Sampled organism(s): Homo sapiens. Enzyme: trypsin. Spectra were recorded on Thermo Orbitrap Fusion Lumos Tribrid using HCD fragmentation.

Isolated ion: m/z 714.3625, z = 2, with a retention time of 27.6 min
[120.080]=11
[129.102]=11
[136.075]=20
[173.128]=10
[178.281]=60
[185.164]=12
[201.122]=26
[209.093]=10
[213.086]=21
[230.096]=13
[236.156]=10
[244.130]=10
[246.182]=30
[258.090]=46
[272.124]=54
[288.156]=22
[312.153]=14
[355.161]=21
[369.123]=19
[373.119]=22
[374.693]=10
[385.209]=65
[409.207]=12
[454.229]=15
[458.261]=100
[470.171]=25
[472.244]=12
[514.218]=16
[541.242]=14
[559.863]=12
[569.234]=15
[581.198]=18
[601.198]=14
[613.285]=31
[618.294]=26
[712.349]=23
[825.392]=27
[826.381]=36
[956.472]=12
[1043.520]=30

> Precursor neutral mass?
1426.710 Da, which is the difference m/z − 1.00728 multiplied by 2.

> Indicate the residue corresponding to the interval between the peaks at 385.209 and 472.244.
Gap 87.035: serine (S), residue mass 87.032.

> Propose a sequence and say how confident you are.
1) GDVISIQPC[+57.0215]PDVK: 0.99

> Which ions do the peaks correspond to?
458.261: y4
385.209: b4
272.124: b3
258.090: PC[+57.0215] internal
826.381: y7-NH3
1043.520: y9
246.182: y2
825.392: y7-H2O
618.294: y5
201.122: IS internal
470.171: PC[+57.0215]PD internal
373.119: C[+57.0215]PD internal
213.086: PD internal
454.229: b5-H2O
230.096: PC[+57.0215]-CO internal
472.244: b5
129.102: y1-H2O
173.128: IS-CO internal
244.130: a3